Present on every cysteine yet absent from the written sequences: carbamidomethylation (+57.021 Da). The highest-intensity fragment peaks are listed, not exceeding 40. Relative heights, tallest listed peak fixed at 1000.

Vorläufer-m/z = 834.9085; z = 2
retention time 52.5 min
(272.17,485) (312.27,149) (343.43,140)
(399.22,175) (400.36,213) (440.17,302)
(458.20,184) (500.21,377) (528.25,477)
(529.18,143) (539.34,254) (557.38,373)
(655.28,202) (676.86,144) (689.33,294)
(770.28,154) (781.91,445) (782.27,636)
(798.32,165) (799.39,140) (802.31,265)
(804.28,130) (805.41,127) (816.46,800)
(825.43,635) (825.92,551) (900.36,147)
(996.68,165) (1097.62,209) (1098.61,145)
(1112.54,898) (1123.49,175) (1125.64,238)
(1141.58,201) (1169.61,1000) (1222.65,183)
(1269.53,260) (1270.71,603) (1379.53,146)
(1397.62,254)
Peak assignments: 343.43 -> y3 +APR, 400.36 -> y4 +G, 528.25 -> y5 +Q, 900.36 -> y9, 1112.54 -> y11 +PN(deam), 1169.61 -> y12 +G, 1270.71 -> y13 +T, 399.22 -> b4, 500.21 -> b5 +T, 557.38 -> b6 +G, 1141.58 -> b12, 1269.53 -> b13 +Q, 1397.62 -> b15 +GA, 539.34 -> b6-18, 1123.49 -> b12-18, 1379.53 -> b15-18, 798.32 -> a9, 272.17 -> y2 or a3, 825.92 -> prec-18^2, 529.18 -> y5 M+1
Peptide: AVEVTGPN(deam)GDTVQGAPR - probable, 95%
Molecular formula: C69H113N21O27 | Calculated mass: 1667.8115 Da | Error: -5.4 ppm | Share of listed intensity explained: 56% | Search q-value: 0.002 | From protein: CSD domain-containing protein (AB1Y20_005265, A0AB34J5C2) | Location: 162-178 | Protein's organism: Prymnesium parvum | Order taken from the database: A1-V4, P7-N8, G9-V12, P16-R17

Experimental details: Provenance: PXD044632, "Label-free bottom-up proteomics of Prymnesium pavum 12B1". Organism of origin: Prymnesium parvum. Cleavage enzyme: trypsin. How were the spectra acquired? On Orbitrap Fusion, using CID. Fragment masses are of low resolution, good to about 0.5 m/z.